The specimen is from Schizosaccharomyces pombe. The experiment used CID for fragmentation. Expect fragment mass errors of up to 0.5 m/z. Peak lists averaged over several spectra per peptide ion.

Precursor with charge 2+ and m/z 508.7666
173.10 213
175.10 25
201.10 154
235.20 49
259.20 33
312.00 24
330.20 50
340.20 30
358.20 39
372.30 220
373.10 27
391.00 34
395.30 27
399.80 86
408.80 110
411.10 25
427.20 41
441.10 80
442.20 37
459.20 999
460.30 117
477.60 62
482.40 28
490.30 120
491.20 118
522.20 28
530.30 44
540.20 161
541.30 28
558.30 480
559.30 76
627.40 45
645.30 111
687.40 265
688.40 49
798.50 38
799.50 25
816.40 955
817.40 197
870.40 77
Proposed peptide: SIEEVSPQK (prob. 0.99)
Molecular formula: C43H73N11O17 | Calculated monoisotopic mass: 1015.5186 Da | Cleavages seen: 6 of 8 | Source protein: Fatty acid synthase subunit alpha (fas2, Q10289)
Peak annotations:
ion	m/z
y3	372.30
y4	459.20
y5	558.30
y6	687.40
y7	816.40
y7++	408.80
b2	201.10
b3	330.20
b6	645.30
b8	870.40
y7-H2O	798.50
y7-H2O++	399.80
b4-H2O	441.10
b5-H2O	540.20
b6-H2O	627.40
a2	173.10
a5	530.30
y3 isotope	373.10
y4 isotope	460.30
y5 isotope	559.30
y6 isotope	688.40
y7 isotope	817.40